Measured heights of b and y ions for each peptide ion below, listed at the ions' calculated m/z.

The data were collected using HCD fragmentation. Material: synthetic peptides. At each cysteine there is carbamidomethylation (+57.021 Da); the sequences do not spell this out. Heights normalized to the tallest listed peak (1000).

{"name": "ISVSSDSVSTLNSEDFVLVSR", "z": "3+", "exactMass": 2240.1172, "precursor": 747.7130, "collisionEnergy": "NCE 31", "mz_array": [175.119, 201.123, 262.151, 300.192, 361.219, 474.303, 526.275, 573.372, 639.838, 690.362, 720.440, 783.412, 835.467, 963.463, 971.474, 1051.542, 1064.524, 1076.547, 1165.585, 1278.669, 1466.749], "intensity_array": [1000, 536, 537, 193, 606, 282, 35, 335, 188, 291, 156, 95, 642, 178, 99, 273, 240, 679, 498, 22, 119], "label": ["y1", "b2", "y2", "b3", "y3", "y4", "y9^2", "y5", "y11^2", "y12^2", "y6", "y14^2", "y7", "b10", "y18^2", "y9", "y20^2", "b11", "y10", "y11", "y13"]}

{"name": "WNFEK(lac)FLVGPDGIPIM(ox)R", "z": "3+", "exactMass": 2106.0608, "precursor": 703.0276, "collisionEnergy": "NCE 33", "mz_array": [175.119, 266.649, 301.130, 389.182, 448.198, 457.742, 532.291, 777.357, 914.476, 924.425, 971.498, 1070.566], "intensity_array": [1000, 150, 75, 84, 106, 177, 997, 190, 243, 206, 302, 117], "label": ["y1", "y4^2", "b2", "b5^2", "b3", "y8^2", "y4", "b5", "y8", "b6", "y9", "y10"]}

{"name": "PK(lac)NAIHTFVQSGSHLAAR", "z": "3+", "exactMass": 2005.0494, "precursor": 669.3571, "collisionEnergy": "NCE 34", "mz_array": [175.119, 284.172, 298.176, 317.193, 356.198, 367.203, 412.219, 417.727, 430.277, 483.256, 491.261, 540.795, 567.336, 596.340, 604.825, 654.368, 705.865, 711.390, 733.399, 797.926, 798.422, 854.948, 926.480, 955.006, 1025.549, 1080.584, 1172.617, 1273.665, 1410.724], "intensity_array": [855, 72, 462, 131, 107, 491, 210, 764, 184, 490, 538, 219, 111, 376, 186, 104, 239, 488, 139, 98, 799, 154, 1000, 190, 667, 119, 512, 406, 130], "label": ["y1", "y5^2", "b2", "y3", "y7^2", "b6^2", "b3", "b7^2", "y4", "b4", "b8^2", "b9^2", "y5", "b5", "b10^2", "y6", "y13^2", "y7", "b6", "y15^2", "y8", "y16^2", "y9", "y17^2", "y10", "b9", "y11", "y12", "y13"]}

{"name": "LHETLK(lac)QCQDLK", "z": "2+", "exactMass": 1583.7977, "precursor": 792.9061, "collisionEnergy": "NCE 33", "mz_array": [147.113, 251.150, 260.197, 375.224, 380.193, 397.724, 481.241, 503.282, 594.325, 794.441, 922.499], "intensity_array": [167, 1000, 249, 79, 396, 11, 144, 57, 95, 154, 81], "label": ["y1", "b2", "y2", "y3", "b3", "b6^2", "b4", "y4", "b5", "b6", "b7"]}

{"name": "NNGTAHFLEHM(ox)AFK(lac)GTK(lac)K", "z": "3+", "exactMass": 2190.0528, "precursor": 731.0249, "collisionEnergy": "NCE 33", "mz_array": [147.113, 229.093, 347.229, 448.277, 505.298, 705.414, 798.908, 852.483, 855.411, 867.438, 902.956, 923.520, 981.991, 984.453, 1070.555], "intensity_array": [670, 529, 527, 252, 687, 486, 239, 419, 243, 695, 247, 1000, 365, 229, 323], "label": ["y1", "b2", "y2", "y3", "y4", "y5", "y12^2", "y6", "b8", "y13^2", "y14^2", "y7", "y16^2", "b9", "y8"]}

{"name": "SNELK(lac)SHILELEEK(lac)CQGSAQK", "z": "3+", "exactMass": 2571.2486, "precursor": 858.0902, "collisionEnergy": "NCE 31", "mz_array": [138.089, 147.113, 202.082, 275.171, 331.125, 346.208, 366.182, 433.241, 434.712, 489.737, 490.262, 612.317, 618.321, 733.380, 739.843, 868.416, 977.975, 981.500, 1065.031, 1094.584, 1114.031, 1121.573, 1186.094, 1223.627, 1236.552, 1243.116, 1336.711, 1478.679], "intensity_array": [52, 1000, 679, 153, 225, 261, 119, 177, 48, 111, 615, 90, 243, 446, 371, 194, 74, 92, 254, 51, 121, 105, 36, 76, 125, 393, 38, 84], "label": ["y2^2", "y1", "b2", "y2", "b3", "y3", "b6^2", "y4", "b7^2", "y8^2", "y5", "b10^2", "y6", "b12^2", "y12^2", "b7", "b15^2", "b8", "y17^2", "b9", "b18^2", "y18^2", "y19^2", "b10", "y10", "y20^2", "b11", "y12"]}

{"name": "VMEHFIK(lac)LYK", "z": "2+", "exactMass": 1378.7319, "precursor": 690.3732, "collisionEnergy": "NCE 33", "mz_array": [147.113, 231.116, 310.176, 360.159, 423.260, 479.247, 497.218, 510.797, 575.319, 623.376, 640.839, 644.286, 736.460, 757.370, 883.529, 957.486, 1020.588, 1070.570, 1149.630, 1233.634, 1280.671], "intensity_array": [626, 399, 772, 60, 316, 111, 256, 851, 188, 503, 375, 464, 529, 366, 1000, 637, 454, 303, 398, 56, 95], "label": ["y1", "b2", "y2", "b3", "y3", "b7^2", "b4", "y7^2", "y8^2", "y4", "y9^2", "b5", "y5", "b6", "y6", "b7", "y7", "b8", "y8", "b9", "y9"]}

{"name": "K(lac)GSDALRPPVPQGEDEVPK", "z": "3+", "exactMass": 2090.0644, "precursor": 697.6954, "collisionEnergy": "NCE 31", "mz_array": [147.113, 173.092, 244.166, 258.145, 266.124, 343.234, 345.177, 387.187, 449.243, 451.217, 460.204, 472.277, 497.769, 499.743, 531.241, 547.304, 549.277, 587.304, 644.325, 646.330, 659.859, 716.346, 724.381, 773.368, 780.923, 800.426, 873.955, 874.926, 917.471, 945.981, 998.479, 1093.600, 1194.600, 1291.653, 1504.775, 1619.802], "intensity_array": [686, 92, 1000, 141, 42, 66, 178, 31, 124, 39, 96, 49, 102, 224, 78, 200, 8, 30, 58, 41, 35, 4, 42, 30, 35, 111, 80, 30, 224, 272, 189, 285, 7, 12, 39, 4], "label": ["y1", "b3^2", "y2", "b2", "b5^2", "y3", "b3", "y7^2", "b8^2", "y8^2", "b4", "y4", "b9^2", "y9^2", "b5", "b10^2", "y10^2", "y5", "b6", "y12^2", "b12^2", "y6", "y13^2", "y7", "y14^2", "b7", "y16^2", "b16^2", "y17^2", "y18^2", "y9", "b10", "y11", "y12", "b14", "b15"]}

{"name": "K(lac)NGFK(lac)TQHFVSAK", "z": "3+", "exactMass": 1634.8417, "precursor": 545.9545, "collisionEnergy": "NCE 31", "mz_array": [147.113, 218.150, 305.182, 315.166, 344.692, 404.250, 410.714, 459.246, 519.256, 543.272, 551.319, 559.304, 616.807, 632.838, 661.349, 666.341, 688.378, 709.857, 718.370, 719.372, 745.375, 820.420, 917.484, 948.479, 1117.600], "intensity_array": [923, 340, 271, 448, 25, 66, 56, 266, 217, 82, 295, 205, 12, 147, 350, 106, 236, 122, 144, 1000, 65, 128, 202, 38, 255], "label": ["y1", "y2", "y3", "b2", "y6^2", "y4", "b6^2", "y8^2", "b4", "b8^2", "y5", "y9^2", "b9^2", "y10^2", "y11^2", "b10^2", "y6", "b11^2", "y12^2", "b5", "b12^2", "b6", "y8", "b7", "y9"]}

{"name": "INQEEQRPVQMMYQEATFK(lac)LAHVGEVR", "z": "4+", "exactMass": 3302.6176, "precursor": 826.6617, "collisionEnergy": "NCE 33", "mz_array": [175.119, 228.134, 274.187, 348.693, 356.193, 440.754, 449.723, 460.251, 485.235, 498.249, 540.812, 559.320, 611.812, 614.278, 614.346, 664.870, 677.333, 696.379, 700.388, 742.853, 764.910, 767.416, 828.939, 854.770, 880.500, 897.456, 898.438, 910.471, 940.470, 975.991, 983.485, 995.490, 1026.171, 1041.511, 1064.185, 1080.616, 1094.559, 1222.617, 1227.684, 1328.732, 1353.658, 1399.769, 1484.698, 1528.812, 1656.870], "intensity_array": [388, 433, 533, 165, 178, 60, 50, 715, 54, 77, 208, 534, 260, 67, 226, 224, 148, 854, 406, 52, 419, 1000, 222, 90, 957, 145, 228, 480, 131, 242, 370, 145, 179, 111, 181, 662, 134, 129, 469, 501, 64, 357, 121, 264, 123], "label": ["y1", "b2", "y2", "y6^2", "b3", "y8^2", "b7^2", "y4", "b4", "b8^2", "y9^2", "y5", "b10^2", "b5", "y10^2", "y11^2", "b11^2", "y6", "y12^2", "b12^2", "y13^2", "y7", "y14^2", "y21^3", "y8", "y22^3", "b7", "y15^2", "y23^3", "y16^2", "y24^3", "b8", "y25^3", "y17^2", "y26^3", "y9", "b9", "b10", "y10", "y11", "b11", "y12", "b12", "y13", "y14"]}

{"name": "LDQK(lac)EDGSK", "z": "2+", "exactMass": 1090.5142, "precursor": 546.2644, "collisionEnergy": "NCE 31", "mz_array": [147.113, 229.118, 234.145, 291.166, 357.177, 368.180, 406.193, 432.209, 489.722, 535.236, 686.336, 735.352, 801.362, 858.384, 978.437], "intensity_array": [622, 387, 1000, 97, 168, 13, 168, 87, 39, 147, 19, 166, 37, 20, 112], "label": ["y1", "b2", "y2", "y3", "b3", "y6^2", "y4", "y7^2", "y8^2", "y5", "b5", "y6", "b6", "b7", "y8"]}